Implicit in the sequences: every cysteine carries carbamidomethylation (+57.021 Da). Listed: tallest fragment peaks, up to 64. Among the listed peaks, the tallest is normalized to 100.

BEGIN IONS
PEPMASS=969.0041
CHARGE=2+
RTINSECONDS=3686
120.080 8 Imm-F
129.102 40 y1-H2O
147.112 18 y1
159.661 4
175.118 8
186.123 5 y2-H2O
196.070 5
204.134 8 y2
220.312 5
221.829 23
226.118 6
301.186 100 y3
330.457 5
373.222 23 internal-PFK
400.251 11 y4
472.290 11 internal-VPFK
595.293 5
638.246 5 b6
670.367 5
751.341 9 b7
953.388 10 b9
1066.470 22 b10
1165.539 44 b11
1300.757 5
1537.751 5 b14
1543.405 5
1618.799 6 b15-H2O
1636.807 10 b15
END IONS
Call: AQDEGHLSDIVPFKVPGK
Probability: 0.99
Mods: none
Chemical formula: C87H137N23O27
Precursor error: -6.1 ppm
Bond coverage: 9 of 17
Protein: Trifunctional enzyme subunit beta, mitochondrial (Hadhb, Q99JY0)
Residues: 256-273
Residues whose order the peaks leave open: A1-H6, S8-D9, P12-K14

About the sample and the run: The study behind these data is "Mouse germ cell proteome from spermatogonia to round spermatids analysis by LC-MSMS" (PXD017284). Taxon: Mus musculus. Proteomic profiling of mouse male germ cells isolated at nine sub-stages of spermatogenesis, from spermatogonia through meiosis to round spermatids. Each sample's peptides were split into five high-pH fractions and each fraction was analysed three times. Sample conditions: material: male germ cells; fraction: fraction 3. The digest was prepared with trypsin. These are HCD spectra acquired on Q Exactive HF.